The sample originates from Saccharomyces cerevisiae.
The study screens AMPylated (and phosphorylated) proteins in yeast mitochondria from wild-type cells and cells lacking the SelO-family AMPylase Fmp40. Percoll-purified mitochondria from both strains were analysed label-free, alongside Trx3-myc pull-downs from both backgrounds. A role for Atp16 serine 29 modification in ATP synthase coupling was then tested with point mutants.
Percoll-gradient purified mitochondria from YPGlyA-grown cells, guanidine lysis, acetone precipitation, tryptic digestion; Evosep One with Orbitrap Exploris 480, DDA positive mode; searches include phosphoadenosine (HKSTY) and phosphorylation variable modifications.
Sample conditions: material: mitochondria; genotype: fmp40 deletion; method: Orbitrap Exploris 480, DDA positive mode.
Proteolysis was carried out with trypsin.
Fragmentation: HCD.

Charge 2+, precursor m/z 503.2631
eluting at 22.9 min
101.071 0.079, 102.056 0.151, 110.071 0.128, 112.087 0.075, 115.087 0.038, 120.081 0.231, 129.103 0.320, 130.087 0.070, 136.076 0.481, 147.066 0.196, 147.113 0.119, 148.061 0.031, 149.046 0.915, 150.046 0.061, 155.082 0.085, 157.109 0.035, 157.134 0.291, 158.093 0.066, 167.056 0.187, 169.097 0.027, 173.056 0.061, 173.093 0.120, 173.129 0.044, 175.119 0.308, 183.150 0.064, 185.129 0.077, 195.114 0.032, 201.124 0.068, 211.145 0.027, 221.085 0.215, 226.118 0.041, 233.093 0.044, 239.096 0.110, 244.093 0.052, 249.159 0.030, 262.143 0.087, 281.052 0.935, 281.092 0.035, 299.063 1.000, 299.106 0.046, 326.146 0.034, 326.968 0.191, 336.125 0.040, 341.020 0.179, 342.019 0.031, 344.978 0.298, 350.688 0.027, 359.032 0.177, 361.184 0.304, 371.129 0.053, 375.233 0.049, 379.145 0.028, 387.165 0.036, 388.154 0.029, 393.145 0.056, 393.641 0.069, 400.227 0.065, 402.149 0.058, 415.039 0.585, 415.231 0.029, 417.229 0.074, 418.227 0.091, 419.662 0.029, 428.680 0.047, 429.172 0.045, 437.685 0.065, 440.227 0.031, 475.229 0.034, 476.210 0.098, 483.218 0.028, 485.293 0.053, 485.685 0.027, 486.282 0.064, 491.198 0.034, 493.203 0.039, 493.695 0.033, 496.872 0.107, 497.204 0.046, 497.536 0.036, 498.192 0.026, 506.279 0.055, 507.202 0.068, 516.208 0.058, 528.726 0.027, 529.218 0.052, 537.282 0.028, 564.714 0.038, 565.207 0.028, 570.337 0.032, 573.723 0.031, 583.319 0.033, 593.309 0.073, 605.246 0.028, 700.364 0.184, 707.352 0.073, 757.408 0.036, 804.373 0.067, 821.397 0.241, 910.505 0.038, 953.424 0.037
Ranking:
- ALNNSMLSR (fairly confident, 90%)
Modified residues: none
Formula: C40H72N14O14S
Theoretical neutral mass: 1004.5073 Da
Precursor error: +4.3 ppm
Intensity explained: 12%
Backbone bonds with an ion: 6 of 8
Source protein: Mitochondrial MRF1 N(5)-glutamine methyltransferase MTQ1 (MTQ1, P53944)
Protein positions: 99-107
Species: Saccharomyces cerevisiae
Precursor neutral mass: 1004.512 Da
Residues the ladder does not order: A1-L2, L7-S8
Peaks accounted for:
175.119	y1+
375.233	y3+
506.279	y4+
593.309	y5+
707.352	y6+
821.397	y7+
185.129	b2+
157.109	y1-H2O+
158.093	y1-NH3+
804.373	y7-NH3+
483.218	b5-NH3+
157.134	a2+
112.087	imm R-NH3